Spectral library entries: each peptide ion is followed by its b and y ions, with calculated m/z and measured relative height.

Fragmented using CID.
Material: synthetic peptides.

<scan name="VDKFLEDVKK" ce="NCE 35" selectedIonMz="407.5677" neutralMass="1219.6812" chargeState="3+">
<mz_array>561.314 503.800 489.303 187.642 374.276 439.753 245.155 490.266 618.346 366.700 215.103 847.420 878.498 343.198 603.350 147.113 275.208 424.213 732.393 309.676 537.795 731.430 473.748 946.488 302.179</mz_array>
<intensity_array>100 45 29 21 14 14 13 11 11 10 9 9 8 6 6 5 5 5 5 4 4 4 3 3 2</intensity_array>
<annotation>"y9 2+" "y8 2+" "y4" "y3 2+" "y3" "y7 2+" "y4 2+" "b4" "y5" "b6 2+" "b2" "b7" "y7" "b3" "b5" "y1" "y2" "b7 2+" "b6" "y5 2+" "b9 2+" "y6" "b8 2+" "b8" "b5 2+"</annotation>
</scan>

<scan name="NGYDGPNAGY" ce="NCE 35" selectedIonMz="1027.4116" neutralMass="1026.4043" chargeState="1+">
<mz_array>789.316 578.257 693.284 521.235 846.338 856.347 913.369 718.279 604.236 335.135 450.162</mz_array>
<intensity_array>100 96 50 42 32 29 26 17 4 3 1</intensity_array>
<annotation>"b8" "y6" "y7" "y5" "b9" "y8" "y9" "b7" "b6" "b3" "b4"</annotation>
</scan>

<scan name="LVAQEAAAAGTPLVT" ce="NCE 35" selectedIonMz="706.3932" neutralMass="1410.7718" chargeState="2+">
<mz_array>825.446 754.409 658.377 587.340 683.372 983.516 429.271 729.414 882.468 530.318 1193.652 541.298 612.335 800.451 219.134 871.488 1000.531</mz_array>
<intensity_array>100 94 71 65 61 55 39 29 23 16 13 10 10 10 3 3 3</intensity_array>
<annotation>"b9" "b8" "y7" "y6" "b7" "b11" "y4" "y8" "b10" "y5" "b13" "b5" "b6" "y9" "y2" "y10" "y11"</annotation>
</scan>

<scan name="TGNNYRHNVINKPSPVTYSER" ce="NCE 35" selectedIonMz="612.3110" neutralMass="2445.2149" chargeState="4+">
<mz_array>655.305 695.870 528.752 597.980 763.389 725.375 687.361 479.218 554.257 851.426 585.294 745.404 802.426 706.327 1035.510 426.217 782.396 798.406 754.373 532.606 582.306 580.972 391.194 422.196 471.244 633.006 639.328 843.386 503.595 518.259 642.316 758.042 938.458 550.226 564.957 631.662 535.286 497.272 870.955 469.733 896.466 328.156 388.540 715.027 946.990 273.119 277.632 352.837 387.162 957.429 175.119 428.546 464.249 949.006 1028.522 1056.497 1072.038 1169.581 304.162 377.690 846.932</mz_array>
<intensity_array>100 84 80 68 61 56 53 52 43 41 39 39 36 35 35 33 33 33 29 25 25 21 20 20 19 19 19 19 16 16 16 16 16 13 12 11 9 8 8 7 7 5 5 5 5 4 4 4 4 4 3 3 3 3 3 3 3 3 1 1 1</intensity_array>
<annotation>"y5" "y12 2+" "b9 2+" "b16 3+" "y19 3+" "y18 3+" "y17 3+" "b8 2+" "y4" "y7" "b10 2+" "y13 2+" "y14 2+" "b6" "y9" "y7 2+" "y20 3+" "b14 2+" "y6" "b14 3+" "y10 2+" "y15 3+" "y3" "b7 2+" "b12 3+" "y16 3+" "y11 2+" "b7" "b13 3+" "y9 2+" "b11 2+" "b20 3+" "y8" "b5" "b15 3+" "b17 3+" "y14 3+" "y13 3+" "y15 2+" "y8 2+" "b16 2+" "y5 2+" "y10 3+" "b19 3+" "b17 2+" "b3" "y4 2+" "b9 3+" "b4" "b8" "y1" "b11 3+" "y12 3+" "y16 2+" "b18 2+" "b9" "b19 2+" "b10" "y2" "y6 2+" "b15 2+"</annotation>
</scan>

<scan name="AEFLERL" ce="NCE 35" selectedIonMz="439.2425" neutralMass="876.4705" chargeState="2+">
<mz_array>677.398 201.087 530.330 417.246 339.203 348.155 373.695 746.383 461.239 288.203 590.282 403.724 132.102</mz_array>
<intensity_array>100 44 28 27 22 17 12 9 8 6 3 2 1</intensity_array>
<annotation>"y5" "b2" "y4" "y3" "y5 2+" "b3" "b6 2+" "b6" "b4" "y2" "b5" "y6 2+" "y1"</annotation>
</scan>

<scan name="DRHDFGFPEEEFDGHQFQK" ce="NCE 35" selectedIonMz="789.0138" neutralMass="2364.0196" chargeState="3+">
<mz_array>745.831 753.818 875.379 744.379 1109.964 921.410 680.284 687.357 728.311 972.432 1006.474 811.331 859.406 671.290 524.221 551.241 615.762 1047.453 486.720 503.741 568.262 847.876 1101.475 550.298 632.783 697.305 819.365 908.372 1045.935 1230.517 422.240 438.193 1135.517 364.659 372.693 409.194 430.206 1621.655 272.135 839.842 1125.504 1264.559 1393.602 1490.655 1359.560</mz_array>
<intensity_array>100 81 76 67 50 29 26 26 26 26 26 24 24 21 19 19 19 17 14 14 14 14 14 12 12 12 12 12 12 12 10 10 10 7 7 7 7 7 5 5 5 5 5 5 2</intensity_array>
<annotation>"y12 2+" "b12 2+" "b7" "y6" "b18 2+" "y15 2+" "b11 2+" "y5" "b6" "b8" "y8" "b13 2+" "y7" "b5" "b4" "b9 2+" "b10 2+" "y17 2+" "b8 2+" "y8 2+" "y9 2+" "y14 2+" "b9" "y4" "y10 2+" "y11 2+" "y13 2+" "b15 2+" "b17 2+" "b10" "y3" "b7 2+" "y9" "b6 2+" "y6 2+" "b3" "y7 2+" "b13" "b2" "b14 2+" "y18 2+" "y10" "y11" "y12" "b11"</annotation>
</scan>

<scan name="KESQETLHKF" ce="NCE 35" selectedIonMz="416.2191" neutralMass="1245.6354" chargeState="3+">
<mz_array>541.285 431.240 559.777 323.190 495.256 544.324 294.181 352.167 645.372 166.086 272.666 477.238 602.278 703.326 216.124 345.177 387.711 473.235 129.576 301.643 408.709 451.740</mz_array>
<intensity_array>100 67 67 50 50 44 28 28 28 22 17 17 17 17 11 11 11 11 6 6 6 6</intensity_array>
<annotation>"b9 2+" "y3" "y9 2+" "y5 2+" "y8 2+" "y4" "y2" "b6 2+" "y5" "y1" "y4 2+" "b8 2+" "b5" "b6" "y3 2+" "b3" "y6 2+" "b4" "b2 2+" "b5 2+" "b7 2+" "y7 2+"</annotation>
</scan>

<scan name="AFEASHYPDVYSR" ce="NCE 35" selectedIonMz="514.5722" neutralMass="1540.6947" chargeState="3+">
<mz_array>662.302 597.781 219.113 562.262 425.214 736.362 506.225 348.155 559.251 368.685 524.283 639.310 806.347 419.193 640.783</mz_array>
<intensity_array>100 28 10 10 5 5 4 3 3 2 2 2 2 1 1</intensity_array>
<annotation>"y11 2+" "y10 2+" "b2" "y9 2+" "y3" "y6" "b5" "b3" "b10 2+" "y6 2+" "y4" "y5" "b7" "b4" "b11 2+"</annotation>
</scan>